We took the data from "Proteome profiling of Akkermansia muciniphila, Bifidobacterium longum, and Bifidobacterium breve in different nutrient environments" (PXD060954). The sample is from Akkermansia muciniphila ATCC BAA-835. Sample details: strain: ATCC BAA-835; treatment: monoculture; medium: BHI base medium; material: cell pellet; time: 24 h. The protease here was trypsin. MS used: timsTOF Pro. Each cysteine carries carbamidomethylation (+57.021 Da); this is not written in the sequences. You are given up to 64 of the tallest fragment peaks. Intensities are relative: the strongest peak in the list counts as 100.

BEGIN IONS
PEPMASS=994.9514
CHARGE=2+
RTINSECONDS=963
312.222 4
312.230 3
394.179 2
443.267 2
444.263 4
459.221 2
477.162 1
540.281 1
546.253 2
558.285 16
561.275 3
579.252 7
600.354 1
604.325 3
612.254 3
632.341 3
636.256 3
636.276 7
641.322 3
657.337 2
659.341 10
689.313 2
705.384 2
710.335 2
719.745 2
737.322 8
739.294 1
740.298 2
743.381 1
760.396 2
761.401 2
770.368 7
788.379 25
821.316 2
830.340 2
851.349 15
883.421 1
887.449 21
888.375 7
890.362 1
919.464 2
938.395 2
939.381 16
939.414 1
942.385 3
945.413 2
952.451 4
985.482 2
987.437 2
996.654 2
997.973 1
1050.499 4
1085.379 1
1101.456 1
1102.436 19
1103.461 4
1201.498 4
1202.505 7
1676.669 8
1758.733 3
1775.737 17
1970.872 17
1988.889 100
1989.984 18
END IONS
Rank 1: VLVMDTEVYSN[Deamidated]TGGQCSK
Confidence: moderate
Could also be: VLVMDTEVYSNTGGQCSK with an M+1 precursor - very weak
Either deamidation, or the instrument picked a heavier isotope.
From protein: Pyruvate flavodoxin/ferredoxin oxidoreductase domain protein (Amuc_0799, B2UQ98)
Matched peaks for the leading candidate:
* 1988.89 = prec
* 788.38 = b7
* 887.45 = b8
* 1102.44 = y10
* 558.29 = b5
* 939.38 = y9
* 659.34 = b6
* 737.32 = y7
* 770.37 = b7-H2O
* 636.28 = y6
* 579.25 = y5
* 1050.50 = b9
* 1201.50 = y11
* 1758.73 = y16-H2O
* 641.32 = b6-H2O
* 312.23 = b3
* 394.18 = y3
* 945.41 = y17²⁺
* 443.27 = b4
* 830.34 = y15-H2O²⁺
* 477.16 = int. MDTE
* 540.28 = b5-H2O